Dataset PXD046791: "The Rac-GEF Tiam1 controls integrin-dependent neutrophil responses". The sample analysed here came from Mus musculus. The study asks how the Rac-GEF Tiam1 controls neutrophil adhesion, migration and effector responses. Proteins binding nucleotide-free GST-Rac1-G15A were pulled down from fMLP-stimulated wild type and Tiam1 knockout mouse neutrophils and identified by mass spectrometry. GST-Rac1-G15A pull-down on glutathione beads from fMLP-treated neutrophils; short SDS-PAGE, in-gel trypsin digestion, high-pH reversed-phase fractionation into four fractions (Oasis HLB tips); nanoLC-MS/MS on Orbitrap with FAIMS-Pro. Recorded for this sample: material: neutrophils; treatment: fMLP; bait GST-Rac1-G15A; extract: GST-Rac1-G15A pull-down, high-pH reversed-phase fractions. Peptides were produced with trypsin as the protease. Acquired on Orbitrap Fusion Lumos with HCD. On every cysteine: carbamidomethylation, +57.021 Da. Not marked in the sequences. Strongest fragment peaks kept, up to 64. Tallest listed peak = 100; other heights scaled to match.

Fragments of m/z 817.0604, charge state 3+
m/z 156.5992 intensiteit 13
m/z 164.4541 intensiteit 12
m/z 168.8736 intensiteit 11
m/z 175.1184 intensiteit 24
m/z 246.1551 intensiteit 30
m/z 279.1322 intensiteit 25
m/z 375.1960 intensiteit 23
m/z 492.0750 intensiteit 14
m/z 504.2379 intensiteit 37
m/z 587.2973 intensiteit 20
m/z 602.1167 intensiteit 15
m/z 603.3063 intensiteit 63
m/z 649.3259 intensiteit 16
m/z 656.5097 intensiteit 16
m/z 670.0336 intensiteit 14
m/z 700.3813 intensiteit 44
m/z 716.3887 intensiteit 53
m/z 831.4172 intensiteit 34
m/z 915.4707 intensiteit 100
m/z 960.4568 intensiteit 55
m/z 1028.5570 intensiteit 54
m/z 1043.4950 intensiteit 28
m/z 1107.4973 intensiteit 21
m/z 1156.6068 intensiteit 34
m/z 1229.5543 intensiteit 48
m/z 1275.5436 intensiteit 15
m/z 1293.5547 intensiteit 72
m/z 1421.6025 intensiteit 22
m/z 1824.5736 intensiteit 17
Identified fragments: 915.47: b8, 1293.55: y11, 603.31: y5, 960.46: y8, 1028.56: b9, 716.39: y6, 1229.55: y11-CH4SO, 700.38: b6, 504.24: y4, 1156.61: b10, 831.42: y7, 246.16: y2, 1043.50: y9-CH4SO, 175.12: y1, 375.20: y3, 1421.60: y12, 1107.50: y9, 587.30: b5, 1275.54: y11-H2O
Top candidate: KLETDISQIQGEM(ox)EDIVQ(deam)EAR - 0.99
Theoretical neutral mass: 2448.1690 Da | Explained intensity: 83% | Precursor neutral mass: 2448.159 Da | Residues whose order the peaks leave open: K1-D5, S7-Q8, G11-E12